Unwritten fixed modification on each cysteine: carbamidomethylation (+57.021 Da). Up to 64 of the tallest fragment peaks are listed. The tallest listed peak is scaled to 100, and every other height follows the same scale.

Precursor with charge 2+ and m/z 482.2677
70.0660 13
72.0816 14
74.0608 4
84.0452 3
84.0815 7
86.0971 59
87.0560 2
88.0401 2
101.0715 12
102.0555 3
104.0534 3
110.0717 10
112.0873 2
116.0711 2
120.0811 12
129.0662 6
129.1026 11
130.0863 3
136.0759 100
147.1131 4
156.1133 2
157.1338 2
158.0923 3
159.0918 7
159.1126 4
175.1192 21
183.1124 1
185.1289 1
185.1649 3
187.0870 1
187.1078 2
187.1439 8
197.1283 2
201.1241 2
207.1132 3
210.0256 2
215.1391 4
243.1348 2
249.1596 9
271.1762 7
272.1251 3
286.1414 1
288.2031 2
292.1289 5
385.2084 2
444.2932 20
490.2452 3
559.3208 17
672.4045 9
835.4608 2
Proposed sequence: GAYLDGVIR
Reliability: secure, 99%
Mods: none | Theoretical neutral mass: 962.5185 Da | Observed mass: 962.521 Da
Peak annotations: 72.0816 (imm(V)), 86.0971 (imm(L/I)), 88.0401 (imm(D)), 101.0715 (a2+), 112.0873 (imm(R-NH3)), 129.0662 (b2+), 136.0759 (imm(Y)), 158.0923 (y1-NH3+), 175.1192 (y1+), 271.1762 (y2-NH3+), 272.1251 (DGV internal), 286.1414 (LDG internal), 288.2031 (y2+), 292.1289 (b3+), 385.2084 (LDGV internal), 444.2932 (y4+), 559.3208 (y5+), 672.4045 (y6+), 835.4608 (y7+)

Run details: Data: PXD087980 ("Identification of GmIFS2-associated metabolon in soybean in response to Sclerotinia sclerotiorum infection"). Organism: Glycine max. Conditions of this sample: strain: Williams 82; material: stem; genotype: GmIFS2-YFP transgenic; treatment: Sclerotinia sclerotiorum infection; extract: anti-GFP co-immunoprecipitation. Proteolysis: trypsin. Analysis was carried out on Q Exactive.